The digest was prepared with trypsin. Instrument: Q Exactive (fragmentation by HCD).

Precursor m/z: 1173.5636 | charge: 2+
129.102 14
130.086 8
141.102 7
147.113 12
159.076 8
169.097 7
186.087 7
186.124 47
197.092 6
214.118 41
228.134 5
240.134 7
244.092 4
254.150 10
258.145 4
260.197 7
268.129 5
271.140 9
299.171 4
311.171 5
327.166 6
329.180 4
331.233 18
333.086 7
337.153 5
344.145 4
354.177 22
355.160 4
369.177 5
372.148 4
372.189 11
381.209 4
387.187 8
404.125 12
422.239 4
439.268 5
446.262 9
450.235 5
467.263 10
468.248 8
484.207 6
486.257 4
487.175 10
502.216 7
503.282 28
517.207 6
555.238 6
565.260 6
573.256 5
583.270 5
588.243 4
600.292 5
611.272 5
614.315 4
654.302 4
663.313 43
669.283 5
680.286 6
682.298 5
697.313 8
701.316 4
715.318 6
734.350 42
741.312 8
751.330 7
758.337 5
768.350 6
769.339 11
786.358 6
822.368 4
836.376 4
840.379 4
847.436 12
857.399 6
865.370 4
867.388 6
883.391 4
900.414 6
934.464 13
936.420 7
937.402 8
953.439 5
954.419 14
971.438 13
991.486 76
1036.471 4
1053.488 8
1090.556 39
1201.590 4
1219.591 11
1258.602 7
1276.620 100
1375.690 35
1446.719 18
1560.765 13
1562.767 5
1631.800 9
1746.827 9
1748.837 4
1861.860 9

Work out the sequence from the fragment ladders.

The neutral mass is 2345.113 Da for the 2+ precursor at m/z 1173.5636.

y series read C-terminus first; origin at water plus a proton (19.018):
y1 147.113: +128.095 = K
y2 260.197: +113.084 = L/I
y3 331.233: +71.036 = A
y4 446.262: +115.029 = D
y5 503.282: +57.020 = G
y6 663.313: +160.031 = C(+57.02)
y7 734.350: +71.037 = A
y8 847.436: +113.086 = L/I
y9 934.464: +87.028 = S
y10 991.486: +57.022 = G
y11 1090.556: +99.070 = V
y12 1219.591: +129.035 = E
y13 1276.620: +57.029 = G
y14 1375.690: +99.070 = V
y15 1446.719: +71.029 = A
y16 1560.765: +114.046 = N
y17 1631.800: +71.035 = A
y18 1746.827: +115.027 = D
From the last y ion up to MH+: 599.29 = a gap, left open

Reading the b ions from the N-terminus, with a proton (1.007) as the start:
b2 214.118: +213.111 = a mass that would fit G + R, or N + V
b3 271.140: +57.022 = G
b? 600.292: +329.152 = a gap, left open
b? 715.318: +115.026 = D
b? 786.358: +71.040 = A
b? 900.414: +114.056 = N
b? 971.438: +71.024 = A

Partial sequence: [gap 213.111]G[gap 329.152]DANAVGEVGSLAC(cam)GDALK. Leu and Ile weigh the same, so both are written L.

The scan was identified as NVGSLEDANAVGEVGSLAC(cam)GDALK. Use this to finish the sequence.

213.111: NV, 213.111 by calculation
329.152: SLE, 329.159 by calculation
Its calculated mass is 2345.117 Da, and the precursor gives 2345.113.

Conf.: 0.99
Fragment matches:
1276.620 → y13
991.486 → y10
186.124 → a2
663.313 → y6
734.350 → y7
214.118 → b2
1090.556 → y11
1375.690 → y14
503.282 → y5
331.233 → y3
1446.719 → y15
129.102 → y1-18
954.419 → b10-17
934.464 → y9
971.438 → b10
1560.765 → y16
847.436 → y8
147.113 → y1
404.125 → int AC(cam)GD
1219.591 → y12
769.339 → b8-17
1631.800 → y17
1746.827 → y18
271.140 → b3
446.262 → y4
697.313 → b7-18
387.187 → int GSLE
130.086 → y1-17
1053.488 → b11-17
333.086 → int C(cam)GD
240.134 → int GSL-18
260.197 → y2
186.087 → int AN
1258.602 → y13-18
768.350 → b8-18
786.358 → b8
197.092 → b2-17
715.318 → b7
900.414 → b9
953.439 → b10-18
600.292 → b6
228.134 → int AVG
583.270 → b6-17
244.092 → int GDA
329.180 → int GSLA
258.145 → int GSL
372.148 → int DANA
1201.590 → y12-18
486.257 → y5-17